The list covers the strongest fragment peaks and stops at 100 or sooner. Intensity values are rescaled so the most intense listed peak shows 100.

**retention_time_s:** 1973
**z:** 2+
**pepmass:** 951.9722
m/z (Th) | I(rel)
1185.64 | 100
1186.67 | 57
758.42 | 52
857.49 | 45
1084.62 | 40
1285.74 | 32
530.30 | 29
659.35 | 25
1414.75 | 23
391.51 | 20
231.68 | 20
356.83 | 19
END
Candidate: NNNM[+15.9949]EVTNLVVENIQR
P(correct): 90%
Modifications: oxidation on M4 | Chemical formula: C77H131N25O29S | Precursor neutral mass: 1901.930 Da | Residues the ladder does not order: N1-T7, N8-L9, N13-R16
Marked peaks: 530.30 = y4, 659.35 = y5, 758.42 = y6, 857.49 = y7, 1084.62 = y9

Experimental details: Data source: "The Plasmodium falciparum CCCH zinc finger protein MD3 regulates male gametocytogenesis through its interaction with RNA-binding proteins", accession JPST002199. The sample: organism: Plasmodium falciparum. Enzymatic digestion was performed using trypsin. Fragmentation | HCD.